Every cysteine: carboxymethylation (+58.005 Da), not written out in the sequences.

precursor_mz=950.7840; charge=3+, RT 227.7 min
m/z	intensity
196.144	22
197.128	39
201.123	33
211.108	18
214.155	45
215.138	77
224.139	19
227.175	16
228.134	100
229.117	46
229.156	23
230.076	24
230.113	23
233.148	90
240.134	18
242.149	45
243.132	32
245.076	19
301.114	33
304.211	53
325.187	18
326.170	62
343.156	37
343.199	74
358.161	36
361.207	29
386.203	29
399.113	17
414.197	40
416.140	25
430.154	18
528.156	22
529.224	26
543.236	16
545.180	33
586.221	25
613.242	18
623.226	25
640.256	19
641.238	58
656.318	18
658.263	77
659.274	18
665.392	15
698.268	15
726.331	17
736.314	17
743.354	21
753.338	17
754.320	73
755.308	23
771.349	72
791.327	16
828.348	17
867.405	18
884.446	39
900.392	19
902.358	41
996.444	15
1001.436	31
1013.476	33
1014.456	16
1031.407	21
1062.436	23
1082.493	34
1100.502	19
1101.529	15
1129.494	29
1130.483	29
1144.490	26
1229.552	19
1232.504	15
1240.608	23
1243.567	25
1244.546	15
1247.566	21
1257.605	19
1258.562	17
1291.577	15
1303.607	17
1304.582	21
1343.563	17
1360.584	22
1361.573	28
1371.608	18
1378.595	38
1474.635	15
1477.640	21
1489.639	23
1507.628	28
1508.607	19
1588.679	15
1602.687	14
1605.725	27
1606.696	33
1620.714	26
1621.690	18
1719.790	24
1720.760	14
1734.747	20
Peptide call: IDNADELLESFLEGFHDESTQVQLT
Conf.: confident
Modified residues: none; Elemental formula: C124H188N30O47; Error: +2.1 ppm; Bond coverage: 12 of 24; Cleavage: one end was not made by the enzyme
Peak identities: a2 (201.123) | b2-H2O (211.108) | y2-H2O (215.138) | b2 (229.117) | y2 (233.148) | int. DNA (301.114) | b3 (343.156) | y3-H2O (343.199) | int. DEL (358.161) | y3 (361.207) | a4 (386.203) | b4 (414.197) | int. DNAD (416.140) | int. NADE (430.154) | b5 (529.224) | b6-H2O (640.256) | b6-NH3 (641.238) | b6 (658.263) | a7 (743.354) | b7-H2O (753.338) | b7-NH3 (754.320) | b7 (771.349) | b8-NH3 (867.405) | b8 (884.446) | b9-NH3 (996.444) | b9 (1013.476) | b10-H2O (1082.493) | b10 (1100.502) | b11-H2O (1229.552) | b11 (1247.566)

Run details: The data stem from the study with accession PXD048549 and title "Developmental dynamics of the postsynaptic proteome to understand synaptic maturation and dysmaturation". Species listed for the study: Callithrix jacchus and Mus musculus. Sample conditions: health: normal; time: adult; extract: postsynaptic density fraction. Proteolysis: trypsin. Spectra were acquired by HCD fragmentation; the instrument was Q Exactive HF-X.